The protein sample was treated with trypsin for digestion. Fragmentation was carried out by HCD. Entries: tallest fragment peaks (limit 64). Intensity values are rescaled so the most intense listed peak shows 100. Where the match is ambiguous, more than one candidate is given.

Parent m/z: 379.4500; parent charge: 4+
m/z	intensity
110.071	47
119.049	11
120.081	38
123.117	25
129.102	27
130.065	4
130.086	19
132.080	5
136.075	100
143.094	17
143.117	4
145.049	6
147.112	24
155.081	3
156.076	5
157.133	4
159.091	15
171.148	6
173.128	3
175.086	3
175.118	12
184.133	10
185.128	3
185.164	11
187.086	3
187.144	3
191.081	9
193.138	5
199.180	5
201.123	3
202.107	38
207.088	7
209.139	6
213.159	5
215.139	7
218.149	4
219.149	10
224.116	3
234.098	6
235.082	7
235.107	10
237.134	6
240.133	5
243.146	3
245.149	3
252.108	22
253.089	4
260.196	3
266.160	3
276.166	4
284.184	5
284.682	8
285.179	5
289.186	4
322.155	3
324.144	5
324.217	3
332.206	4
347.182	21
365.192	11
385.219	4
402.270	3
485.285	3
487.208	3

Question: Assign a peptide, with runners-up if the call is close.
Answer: {"HNIYYWHVIAAK": "90%"}

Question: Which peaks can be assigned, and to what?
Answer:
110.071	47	imm H
119.049	11	none
120.081	38	none
123.117	25	none
129.102	27	y1-H2O
130.065	4	none
130.086	19	y1-NH3
132.080	5	none
136.075	100	imm Y
143.094	17	none
143.117	4	none
145.049	6	none
147.112	24	y1
155.081	3	none
156.076	5	none
157.133	4	int. IA-CO
159.091	15	imm W
171.148	6	none
173.128	3	none
175.086	3	none
175.118	12	none
184.133	10	none
185.128	3	int. IA
185.164	11	int. VI-CO
187.086	3	none
187.144	3	none
191.081	9	none
193.138	5	none
199.180	5	none
201.123	3	y2-NH3
202.107	38	none
207.088	7	none
209.139	6	int. HV-CO
213.159	5	int. VI
215.139	7	none
218.149	4	y2
219.149	10	none
224.116	3	a2
234.098	6	b2-H2O
235.082	7	b2-NH3
235.107	10	none
237.134	6	int. HV
240.133	5	none
243.146	3	none
245.149	3	none
252.108	22	b2
253.089	4	none
260.196	3	none
266.160	3	none
276.166	4	none
284.184	5	none
284.682	8	none
285.179	5	none
289.186	4	y3
322.155	3	none
324.144	5	int. WH
324.217	3	none
332.206	4	none
347.182	21	b3-H2O
365.192	11	b3
385.219	4	none
402.270	3	y4
485.285	3	none
487.208	3	int. YWH